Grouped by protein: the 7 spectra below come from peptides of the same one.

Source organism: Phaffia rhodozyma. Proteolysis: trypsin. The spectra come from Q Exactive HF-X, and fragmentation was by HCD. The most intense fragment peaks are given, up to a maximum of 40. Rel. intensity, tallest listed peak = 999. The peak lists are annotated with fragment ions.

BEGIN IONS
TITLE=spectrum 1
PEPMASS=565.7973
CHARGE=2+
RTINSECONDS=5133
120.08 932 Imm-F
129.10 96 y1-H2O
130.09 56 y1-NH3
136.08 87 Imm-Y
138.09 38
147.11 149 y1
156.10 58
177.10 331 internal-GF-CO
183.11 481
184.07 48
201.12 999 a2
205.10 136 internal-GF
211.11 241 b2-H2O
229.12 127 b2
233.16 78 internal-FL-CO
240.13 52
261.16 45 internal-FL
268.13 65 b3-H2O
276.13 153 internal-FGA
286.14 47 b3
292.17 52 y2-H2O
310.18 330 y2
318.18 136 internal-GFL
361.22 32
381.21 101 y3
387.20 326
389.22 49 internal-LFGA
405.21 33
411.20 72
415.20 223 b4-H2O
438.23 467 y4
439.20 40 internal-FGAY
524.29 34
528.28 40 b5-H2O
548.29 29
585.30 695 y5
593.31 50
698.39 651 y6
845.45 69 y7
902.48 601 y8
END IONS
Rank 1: EVGFLFGAYK
How sure: 99%

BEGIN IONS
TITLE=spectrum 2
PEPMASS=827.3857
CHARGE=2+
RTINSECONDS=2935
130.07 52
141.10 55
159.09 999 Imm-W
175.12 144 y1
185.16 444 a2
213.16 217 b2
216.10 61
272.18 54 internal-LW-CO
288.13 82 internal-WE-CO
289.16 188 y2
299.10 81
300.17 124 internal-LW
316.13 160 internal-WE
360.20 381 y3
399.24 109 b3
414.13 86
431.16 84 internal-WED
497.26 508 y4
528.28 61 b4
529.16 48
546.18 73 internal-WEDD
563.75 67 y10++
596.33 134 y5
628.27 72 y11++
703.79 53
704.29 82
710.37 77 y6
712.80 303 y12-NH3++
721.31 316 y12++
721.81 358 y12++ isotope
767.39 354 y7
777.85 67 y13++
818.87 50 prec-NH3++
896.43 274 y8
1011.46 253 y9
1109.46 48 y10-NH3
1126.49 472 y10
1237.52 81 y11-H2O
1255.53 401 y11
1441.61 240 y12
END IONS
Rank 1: VLWEDDEGNVHANR
How sure: 99%

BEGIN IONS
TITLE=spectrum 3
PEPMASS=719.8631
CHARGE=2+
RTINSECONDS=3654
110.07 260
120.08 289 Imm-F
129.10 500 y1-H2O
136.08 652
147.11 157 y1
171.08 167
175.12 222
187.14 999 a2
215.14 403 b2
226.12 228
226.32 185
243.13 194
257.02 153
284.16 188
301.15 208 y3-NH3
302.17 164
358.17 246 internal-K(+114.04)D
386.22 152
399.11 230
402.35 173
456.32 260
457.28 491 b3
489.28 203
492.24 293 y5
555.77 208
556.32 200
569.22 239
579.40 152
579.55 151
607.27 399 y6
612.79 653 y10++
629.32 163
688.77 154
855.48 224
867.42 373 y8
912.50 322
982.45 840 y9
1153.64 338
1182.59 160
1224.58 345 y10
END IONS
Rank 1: TLK(+114.04)DFLDSSNGK
How sure: 99%

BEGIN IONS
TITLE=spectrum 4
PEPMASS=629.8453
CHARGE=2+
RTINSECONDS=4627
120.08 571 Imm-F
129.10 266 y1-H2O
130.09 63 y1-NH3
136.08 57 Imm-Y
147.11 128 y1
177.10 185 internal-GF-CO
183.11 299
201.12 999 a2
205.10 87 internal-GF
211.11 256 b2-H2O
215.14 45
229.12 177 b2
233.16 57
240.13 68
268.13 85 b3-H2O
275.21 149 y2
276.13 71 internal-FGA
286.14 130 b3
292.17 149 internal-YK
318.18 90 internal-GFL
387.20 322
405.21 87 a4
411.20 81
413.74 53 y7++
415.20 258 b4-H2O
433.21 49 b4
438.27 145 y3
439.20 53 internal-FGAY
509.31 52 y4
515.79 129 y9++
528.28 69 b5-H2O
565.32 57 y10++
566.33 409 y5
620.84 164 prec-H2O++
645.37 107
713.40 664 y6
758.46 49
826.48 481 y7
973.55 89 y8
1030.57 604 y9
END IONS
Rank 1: EVGFLFGAYKK
How sure: 99%

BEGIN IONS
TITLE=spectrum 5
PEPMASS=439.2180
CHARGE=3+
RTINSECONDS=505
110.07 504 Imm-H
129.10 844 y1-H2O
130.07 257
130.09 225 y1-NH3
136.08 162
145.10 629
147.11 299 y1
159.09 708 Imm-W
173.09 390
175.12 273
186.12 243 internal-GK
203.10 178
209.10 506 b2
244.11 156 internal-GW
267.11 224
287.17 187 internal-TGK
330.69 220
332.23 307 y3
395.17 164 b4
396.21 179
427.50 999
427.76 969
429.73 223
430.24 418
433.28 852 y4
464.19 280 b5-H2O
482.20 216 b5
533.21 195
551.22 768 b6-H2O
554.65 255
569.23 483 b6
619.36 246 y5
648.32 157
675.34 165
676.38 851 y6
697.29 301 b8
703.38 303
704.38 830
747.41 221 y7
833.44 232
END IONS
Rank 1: HAEGSSAGWTGKK
How sure: 99%

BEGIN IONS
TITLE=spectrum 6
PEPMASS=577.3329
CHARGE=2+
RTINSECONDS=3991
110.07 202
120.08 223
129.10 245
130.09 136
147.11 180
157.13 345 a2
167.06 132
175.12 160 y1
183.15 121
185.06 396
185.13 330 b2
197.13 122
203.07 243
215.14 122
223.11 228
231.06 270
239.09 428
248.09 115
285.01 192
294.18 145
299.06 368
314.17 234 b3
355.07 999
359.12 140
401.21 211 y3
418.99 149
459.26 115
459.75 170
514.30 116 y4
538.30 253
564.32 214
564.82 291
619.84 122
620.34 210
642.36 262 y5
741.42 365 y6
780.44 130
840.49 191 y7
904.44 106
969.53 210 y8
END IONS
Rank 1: ALEVVQIPER
How sure: 99%

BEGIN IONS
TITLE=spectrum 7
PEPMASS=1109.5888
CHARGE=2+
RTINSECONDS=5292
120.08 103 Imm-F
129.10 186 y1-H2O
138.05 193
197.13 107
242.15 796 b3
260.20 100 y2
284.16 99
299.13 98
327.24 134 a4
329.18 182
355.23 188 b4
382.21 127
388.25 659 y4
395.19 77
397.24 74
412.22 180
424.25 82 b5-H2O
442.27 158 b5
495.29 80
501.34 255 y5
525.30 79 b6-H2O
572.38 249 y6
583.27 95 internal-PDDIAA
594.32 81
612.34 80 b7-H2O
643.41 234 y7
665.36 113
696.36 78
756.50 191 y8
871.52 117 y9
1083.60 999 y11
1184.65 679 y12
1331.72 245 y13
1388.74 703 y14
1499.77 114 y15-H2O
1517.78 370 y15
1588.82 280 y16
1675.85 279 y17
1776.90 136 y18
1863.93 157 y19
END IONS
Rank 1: GALLSTSAEGFTPDDIAAIGALK
How sure: 99%

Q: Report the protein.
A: Glutamate dehydrogenase (gdhA, C6EVR5).

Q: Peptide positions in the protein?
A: ALEVVQIPER (34-43), VLWEDDEGNVHANR (49-62), EVGFLFGAYK (159-168), EVGFLFGAYKK (159-169), HAEGSSAGWTGKK (209-221), GALLSTSAEGFTPDDIAAIGALK (253-275), TLKDFLDSSNGK (280-291).

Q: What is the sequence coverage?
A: Coverage by residue: 83 of 455 (18%).